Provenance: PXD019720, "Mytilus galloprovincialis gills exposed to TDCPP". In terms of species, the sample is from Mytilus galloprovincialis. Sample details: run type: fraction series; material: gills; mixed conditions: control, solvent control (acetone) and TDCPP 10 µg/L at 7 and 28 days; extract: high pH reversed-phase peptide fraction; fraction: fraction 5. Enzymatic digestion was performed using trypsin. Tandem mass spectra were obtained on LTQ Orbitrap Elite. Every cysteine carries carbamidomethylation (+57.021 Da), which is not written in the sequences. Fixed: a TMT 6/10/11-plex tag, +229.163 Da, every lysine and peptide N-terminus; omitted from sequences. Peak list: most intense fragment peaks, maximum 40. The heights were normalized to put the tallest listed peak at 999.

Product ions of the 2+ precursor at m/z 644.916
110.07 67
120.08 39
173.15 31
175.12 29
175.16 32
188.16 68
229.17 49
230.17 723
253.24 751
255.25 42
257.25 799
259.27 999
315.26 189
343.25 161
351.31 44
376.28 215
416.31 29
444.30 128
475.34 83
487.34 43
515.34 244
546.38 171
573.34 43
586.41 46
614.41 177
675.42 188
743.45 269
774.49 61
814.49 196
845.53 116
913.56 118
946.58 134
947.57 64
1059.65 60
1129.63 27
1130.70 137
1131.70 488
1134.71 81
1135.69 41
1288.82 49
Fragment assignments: 376.28 = y1 | 475.34 = y2 | 546.38 = y3 | 675.42 = y4 | 774.49 = y5 | 845.53 = y6 | 946.58 = y7 | 343.25 = b1 | 444.30 = b2 | 515.34 = b3 | 614.41 = b4 | 743.45 = b5 | 814.49 = b6 | 913.56 = b7 | 315.26 = a1 | 416.31 = a2 | 487.34 = a3 | 586.41 = a4 | 1288.82 = prec | 230.17 = cleaved tag
Putative peptide: LTAVEAVK - almost certain
Modifications: only the fixed ones
Intensity explained: 46%
Bonds covered: 7 of 7
Neutral mass: 1287.817 Da